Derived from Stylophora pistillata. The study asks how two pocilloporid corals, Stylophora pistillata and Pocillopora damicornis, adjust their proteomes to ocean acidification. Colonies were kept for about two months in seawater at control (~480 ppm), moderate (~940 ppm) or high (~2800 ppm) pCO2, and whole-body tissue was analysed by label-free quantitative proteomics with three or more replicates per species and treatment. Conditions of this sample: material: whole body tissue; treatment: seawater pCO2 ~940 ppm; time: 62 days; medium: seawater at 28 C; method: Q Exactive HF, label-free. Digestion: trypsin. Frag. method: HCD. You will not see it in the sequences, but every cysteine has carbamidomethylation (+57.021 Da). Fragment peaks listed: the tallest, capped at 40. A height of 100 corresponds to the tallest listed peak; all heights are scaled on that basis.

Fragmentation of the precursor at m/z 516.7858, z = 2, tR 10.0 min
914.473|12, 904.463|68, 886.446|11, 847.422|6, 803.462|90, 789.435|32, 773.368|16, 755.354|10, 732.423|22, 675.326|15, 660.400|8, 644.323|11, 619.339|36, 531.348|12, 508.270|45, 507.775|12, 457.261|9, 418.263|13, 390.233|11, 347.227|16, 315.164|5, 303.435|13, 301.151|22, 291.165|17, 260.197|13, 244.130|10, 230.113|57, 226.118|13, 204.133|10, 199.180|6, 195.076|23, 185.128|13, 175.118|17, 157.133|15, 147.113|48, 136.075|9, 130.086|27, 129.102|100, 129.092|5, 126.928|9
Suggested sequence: KDEEIASLK (confidence 90%)
Molecular formula: C44H77N11O17
Monoisotopic mass: 1031.5499 Da
Mass error: +6.9 ppm
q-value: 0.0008
Protein match: Kelch-like protein 12 (klhl12, A0A2B4SW58)
Protein positions: 1353-1361
Neutral mass: 1031.557 Da
Annotated peaks:
y(1)-H2O	129.102
y(1)-NH3	130.086
y(1)	147.113
b(2)-H2O	226.118
b(2)	244.130
y(2)	260.197
y(3)	347.227
y(4)	418.263
precursor-H2O^2+	507.775
precursor-NH3^2+	508.270
y(5)	531.348
y(6)	660.400
b(7)-H2O	755.354
b(7)	773.368
y(7)	789.435
b(8)	886.446
y(8)	904.463